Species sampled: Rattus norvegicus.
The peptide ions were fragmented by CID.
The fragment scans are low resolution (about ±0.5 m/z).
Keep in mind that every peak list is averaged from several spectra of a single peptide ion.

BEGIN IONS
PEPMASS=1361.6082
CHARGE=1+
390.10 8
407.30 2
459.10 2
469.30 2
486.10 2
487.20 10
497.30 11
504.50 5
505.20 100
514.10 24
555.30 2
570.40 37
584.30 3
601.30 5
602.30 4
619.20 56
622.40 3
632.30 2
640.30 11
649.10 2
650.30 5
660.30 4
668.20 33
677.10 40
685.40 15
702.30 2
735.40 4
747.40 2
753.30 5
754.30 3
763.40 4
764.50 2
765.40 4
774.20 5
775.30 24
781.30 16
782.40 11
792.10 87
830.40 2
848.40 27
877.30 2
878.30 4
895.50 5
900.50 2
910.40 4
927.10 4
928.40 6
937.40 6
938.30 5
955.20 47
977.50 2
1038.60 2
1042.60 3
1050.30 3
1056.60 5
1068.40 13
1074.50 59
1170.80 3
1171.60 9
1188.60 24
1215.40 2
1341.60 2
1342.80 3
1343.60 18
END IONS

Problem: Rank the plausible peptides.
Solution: (ac)-MNPEYDYLFK
How sure: 99%
Runners-up: none

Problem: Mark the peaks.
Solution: {"514.10": "b4+", "570.40": "y4+", "668.20": "y5-NH3+", "677.10": "b5+", "685.40": "y5+", "792.10": "b6+", "848.40": "y6+", "955.20": "b7+", "1068.40": "b8+", "1074.50": "y8+", "1171.60": "y9-NH3+", "1188.60": "y9+", "1343.60": "prec-H2O+"}

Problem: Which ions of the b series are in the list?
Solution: b4, b5, b6, b7 and b8.